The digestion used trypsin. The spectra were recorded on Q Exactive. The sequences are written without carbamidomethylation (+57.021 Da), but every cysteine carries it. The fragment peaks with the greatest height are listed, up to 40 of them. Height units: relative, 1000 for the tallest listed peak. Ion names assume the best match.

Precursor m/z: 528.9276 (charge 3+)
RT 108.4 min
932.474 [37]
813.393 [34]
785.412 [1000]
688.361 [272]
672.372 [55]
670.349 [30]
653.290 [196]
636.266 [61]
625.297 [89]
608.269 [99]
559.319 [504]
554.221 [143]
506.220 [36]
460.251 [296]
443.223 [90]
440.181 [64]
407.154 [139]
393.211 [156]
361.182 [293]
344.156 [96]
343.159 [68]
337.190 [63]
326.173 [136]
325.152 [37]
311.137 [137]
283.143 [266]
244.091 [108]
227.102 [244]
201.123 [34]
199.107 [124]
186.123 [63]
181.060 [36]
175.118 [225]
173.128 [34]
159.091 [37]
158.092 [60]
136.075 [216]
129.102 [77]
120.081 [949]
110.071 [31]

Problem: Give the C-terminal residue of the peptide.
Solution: Residue: arginine (R).

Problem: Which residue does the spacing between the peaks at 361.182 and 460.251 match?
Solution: The spacing comes out at 99.069. That corresponds to valine (V), residue mass 99.068.

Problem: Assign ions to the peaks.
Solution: 175.118 [y1], 361.182 [y3], 460.251 [y4], 559.319 [y5], 688.361 [y6], 785.412 [y7], 393.211 [y7²⁺], 932.474 [y8], 311.137 [b2], 440.181 [b3], 554.221 [b4], 653.290 [b5], 158.092 [y1-NH3], 344.156 [y3-NH3], 443.223 [y4-NH3], 670.349 [y6-H2O], 636.266 [b5-NH3], 283.143 [a2], 625.297 [a5], 199.107 [int PE-CO], 227.102 [int PE], 244.091 [int EN], 325.152 [int ENV-H2O], 343.159 [int ENV], 407.154 [int YEN], 506.220 [int YENV], 120.081 [immonium F], 136.075 [immonium Y]

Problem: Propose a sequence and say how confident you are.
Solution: FYENVFPEVVGER
Match confidence: high
Not ruled out: none in contention